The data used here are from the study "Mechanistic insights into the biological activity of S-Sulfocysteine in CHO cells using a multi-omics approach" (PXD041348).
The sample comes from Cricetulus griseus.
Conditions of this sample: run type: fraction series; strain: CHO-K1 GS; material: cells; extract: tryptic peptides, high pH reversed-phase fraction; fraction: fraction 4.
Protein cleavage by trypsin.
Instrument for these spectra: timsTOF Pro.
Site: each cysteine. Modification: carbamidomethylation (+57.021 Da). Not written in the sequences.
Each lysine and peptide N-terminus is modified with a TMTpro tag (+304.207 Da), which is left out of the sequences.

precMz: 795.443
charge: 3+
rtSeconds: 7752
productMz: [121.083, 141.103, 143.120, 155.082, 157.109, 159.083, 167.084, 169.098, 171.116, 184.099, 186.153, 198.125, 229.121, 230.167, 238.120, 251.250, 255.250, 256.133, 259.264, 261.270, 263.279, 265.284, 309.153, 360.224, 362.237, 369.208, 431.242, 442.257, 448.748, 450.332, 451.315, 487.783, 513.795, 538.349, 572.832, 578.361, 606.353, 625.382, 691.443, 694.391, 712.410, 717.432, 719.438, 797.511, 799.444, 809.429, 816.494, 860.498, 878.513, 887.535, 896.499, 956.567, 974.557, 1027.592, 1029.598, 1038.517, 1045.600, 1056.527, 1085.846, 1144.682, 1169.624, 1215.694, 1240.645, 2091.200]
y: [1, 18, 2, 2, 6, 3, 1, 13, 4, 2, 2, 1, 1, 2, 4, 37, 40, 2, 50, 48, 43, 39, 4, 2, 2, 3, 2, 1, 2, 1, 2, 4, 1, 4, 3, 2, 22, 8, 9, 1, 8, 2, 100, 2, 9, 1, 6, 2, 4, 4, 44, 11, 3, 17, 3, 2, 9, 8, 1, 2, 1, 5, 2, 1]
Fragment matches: y1+ +K at 451.315, y2+ +S at 538.349, y3+ +S at 625.382, y4+ +S at 712.410, y5+ +S at 799.444, y6+ +P at 896.499, y6++ at 448.748, y7+ +C at 1056.527, y8+ +L at 1169.624, y9+ +A at 1240.645, b1+ +G at 362.237, b3+ +PF at 606.353, b4+ +L at 719.438, b5+ +P at 816.494, b6+ +A at 887.535, b7+ +S at 974.557, b8+ +A at 1045.600, b9+ +V at 1144.682, b10+ +A at 1215.694, y7-H2O+ at 1038.517, b7-H2O+ at 956.567, b8-H2O+ at 1027.592, a3+ at 578.361, a4+ at 691.443, int PA-CO at 141.103, int PA at 169.098
Putative peptide: GPFLPASAVALCPSSSSK
Estimated confidence: high, 99%
Theoretical neutral mass: 2383.3067 Da; Explained intensity: 49%; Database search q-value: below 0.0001; Source protein: FAST kinase domain-containing protein 4 (Tbrg4, G3HMC7); Taxon: Cricetulus griseus; Precursor neutral mass: 2383.307 Da